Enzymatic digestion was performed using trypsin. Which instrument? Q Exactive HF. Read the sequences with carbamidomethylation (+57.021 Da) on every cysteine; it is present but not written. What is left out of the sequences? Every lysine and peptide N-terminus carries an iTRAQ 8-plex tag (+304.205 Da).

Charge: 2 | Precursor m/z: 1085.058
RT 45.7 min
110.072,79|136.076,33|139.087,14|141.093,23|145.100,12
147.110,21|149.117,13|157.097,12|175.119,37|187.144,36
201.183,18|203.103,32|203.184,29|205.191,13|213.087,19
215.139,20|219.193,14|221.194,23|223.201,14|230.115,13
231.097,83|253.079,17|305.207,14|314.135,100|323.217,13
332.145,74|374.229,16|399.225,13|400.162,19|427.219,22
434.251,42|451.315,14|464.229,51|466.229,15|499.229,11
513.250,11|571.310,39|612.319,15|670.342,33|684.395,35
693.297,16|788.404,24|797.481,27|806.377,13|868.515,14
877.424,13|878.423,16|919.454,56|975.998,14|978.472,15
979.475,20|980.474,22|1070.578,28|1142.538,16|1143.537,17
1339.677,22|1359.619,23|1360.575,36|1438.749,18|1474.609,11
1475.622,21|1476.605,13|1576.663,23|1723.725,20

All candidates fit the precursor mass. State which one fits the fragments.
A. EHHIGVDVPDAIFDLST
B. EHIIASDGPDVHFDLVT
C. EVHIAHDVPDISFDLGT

Choice B, EHIIASDGPDVHFDLVT.

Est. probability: 0.99
Peak assignments:
110.072,H immonium
919.454,b14++
464.229,y8-H2O++
434.251,b1
571.310,b2
684.395,b3
670.342,b10++
1070.578,b7
797.481,b4
788.404,b12++
1339.677,b10
400.162,internal HFD
1438.749,b11
975.998,b15++
868.515,b5
499.229,internal DVHF